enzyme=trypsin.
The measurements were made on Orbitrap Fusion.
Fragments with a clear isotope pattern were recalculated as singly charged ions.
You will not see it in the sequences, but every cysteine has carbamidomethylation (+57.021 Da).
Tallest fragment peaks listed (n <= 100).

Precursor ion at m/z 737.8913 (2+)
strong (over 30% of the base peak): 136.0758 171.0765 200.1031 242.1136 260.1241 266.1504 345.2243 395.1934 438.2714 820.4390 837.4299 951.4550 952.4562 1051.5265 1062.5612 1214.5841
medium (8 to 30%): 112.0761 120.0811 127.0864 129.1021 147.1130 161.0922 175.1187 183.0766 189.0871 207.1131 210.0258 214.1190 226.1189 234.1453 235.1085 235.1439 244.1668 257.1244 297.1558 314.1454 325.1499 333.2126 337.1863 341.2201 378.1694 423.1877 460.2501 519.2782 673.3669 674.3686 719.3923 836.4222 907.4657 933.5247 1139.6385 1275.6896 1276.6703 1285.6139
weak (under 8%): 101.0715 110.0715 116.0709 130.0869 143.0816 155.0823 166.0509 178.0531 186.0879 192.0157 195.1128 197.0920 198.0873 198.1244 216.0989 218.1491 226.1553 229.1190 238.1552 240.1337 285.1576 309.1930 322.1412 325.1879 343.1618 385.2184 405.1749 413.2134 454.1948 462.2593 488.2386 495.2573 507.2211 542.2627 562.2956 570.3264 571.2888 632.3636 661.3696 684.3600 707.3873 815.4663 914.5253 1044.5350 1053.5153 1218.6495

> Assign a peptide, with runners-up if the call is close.
1. AQGGVEITSLGEVSK, probability 99%

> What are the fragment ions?
* 147.11 = y1
* 234.15 = y2
* 333.21 = y3
* 462.26 = y4
* 519.28 = y5
* 632.36 = y6
* 719.39 = y7
* 820.44 = y8
* 933.52 = y9
* 1062.56 = y10
* 1218.65 = y12
* 1275.69 = y13
* 200.10 = b2
* 257.12 = b3
* 314.15 = b4
* 413.21 = b5
* 542.26 = b6
* 129.10 = y1-H2O
* 130.09 = y1-NH3
* 183.08 = b2-NH3
* 385.22 = a5
* 101.07 = Q immonium

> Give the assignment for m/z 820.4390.
m/z 820.4390 represents y8, namely the last 8 residues (TSLGEVSK), charge 1+.

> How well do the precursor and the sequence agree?
Error in ppm: +0.4 (calculated m/z 737.8910).